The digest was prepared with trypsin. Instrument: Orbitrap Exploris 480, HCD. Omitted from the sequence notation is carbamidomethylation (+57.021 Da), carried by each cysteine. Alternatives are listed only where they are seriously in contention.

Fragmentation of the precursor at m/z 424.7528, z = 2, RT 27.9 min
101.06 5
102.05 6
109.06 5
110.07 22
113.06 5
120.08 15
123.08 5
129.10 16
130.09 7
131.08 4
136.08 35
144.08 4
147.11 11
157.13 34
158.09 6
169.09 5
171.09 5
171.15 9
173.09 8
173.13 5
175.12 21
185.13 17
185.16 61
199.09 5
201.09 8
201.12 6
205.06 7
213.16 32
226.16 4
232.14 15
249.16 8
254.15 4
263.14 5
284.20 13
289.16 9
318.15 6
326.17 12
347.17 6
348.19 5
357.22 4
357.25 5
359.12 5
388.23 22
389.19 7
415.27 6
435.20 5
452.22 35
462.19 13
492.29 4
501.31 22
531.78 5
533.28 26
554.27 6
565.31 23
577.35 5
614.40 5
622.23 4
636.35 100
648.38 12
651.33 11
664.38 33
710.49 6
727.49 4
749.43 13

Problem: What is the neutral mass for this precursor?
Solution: Evaluating 2 × (m/z − 1.00728) gives 847.491 Da.

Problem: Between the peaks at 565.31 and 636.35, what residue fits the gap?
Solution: It works out to 71.04, which fits alanine (A) (residue mass 71.04).

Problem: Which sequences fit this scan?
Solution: VLAIYGGR
Estimated confidence: 98%

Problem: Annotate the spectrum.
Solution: 136.08 [immonium Y] | 157.13 [int LA-CO] | 158.09 [y1-NH3] | 175.12 [y1] | 185.13 [int LA] | 185.16 [a2] | 213.16 [b2] | 232.14 [y2] | 284.20 [b3] | 289.16 [y3] | 348.19 [int AIY] | 435.20 [y4-NH3] | 452.22 [y4] | 565.31 [y5] | 636.35 [y6] | 749.43 [y7]

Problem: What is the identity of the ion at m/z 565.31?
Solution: The m/z 565.31 peak is y5, meaning the last 5 residues (IYGGR), charge 1+.

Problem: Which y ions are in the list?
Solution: y1, y2, y3, y4, y5, y6 and y7.

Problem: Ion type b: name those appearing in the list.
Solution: b2 and b3.